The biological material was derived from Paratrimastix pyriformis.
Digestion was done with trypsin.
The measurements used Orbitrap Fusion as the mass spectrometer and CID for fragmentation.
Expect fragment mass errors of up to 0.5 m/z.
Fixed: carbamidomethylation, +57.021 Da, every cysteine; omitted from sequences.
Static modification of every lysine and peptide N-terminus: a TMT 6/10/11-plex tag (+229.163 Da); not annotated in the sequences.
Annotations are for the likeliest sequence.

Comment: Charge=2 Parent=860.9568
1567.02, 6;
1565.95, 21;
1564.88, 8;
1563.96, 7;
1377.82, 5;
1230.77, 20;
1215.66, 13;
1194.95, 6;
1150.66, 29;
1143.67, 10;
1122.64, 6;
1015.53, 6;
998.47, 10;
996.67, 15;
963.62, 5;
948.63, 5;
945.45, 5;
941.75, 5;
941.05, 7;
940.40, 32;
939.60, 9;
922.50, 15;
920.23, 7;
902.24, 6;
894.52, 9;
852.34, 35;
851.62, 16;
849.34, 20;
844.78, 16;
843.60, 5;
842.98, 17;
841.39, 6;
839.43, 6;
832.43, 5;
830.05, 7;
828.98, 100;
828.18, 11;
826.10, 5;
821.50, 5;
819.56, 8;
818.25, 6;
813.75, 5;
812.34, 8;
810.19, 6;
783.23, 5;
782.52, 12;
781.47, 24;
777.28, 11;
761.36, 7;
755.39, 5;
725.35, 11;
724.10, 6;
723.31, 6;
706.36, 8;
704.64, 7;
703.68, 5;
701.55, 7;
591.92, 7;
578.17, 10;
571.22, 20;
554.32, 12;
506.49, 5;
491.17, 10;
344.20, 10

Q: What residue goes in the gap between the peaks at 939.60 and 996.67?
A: Gap of 57.07 observed, consistent with residue mass 57.02 for glycine (G).

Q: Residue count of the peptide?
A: Peptide length = 14 residues.

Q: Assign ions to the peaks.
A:
b1: 344.20
b2: 491.17
y5-NH3: 554.32
y5: 571.22
b3: 578.17
b4: 725.35
y7: 781.47
a6: 841.39
b7-H2O or y9-NH3: 922.50
y9: 939.60
b7: 940.40
y10: 996.67
a9: 1122.64
y11: 1143.67
b9: 1150.66
y12: 1230.77
y13: 1377.82

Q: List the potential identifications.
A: NFSFGSAPLPPAMR, probability 99%

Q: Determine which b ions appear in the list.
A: b1, b2, b3, b4, b7 and b9.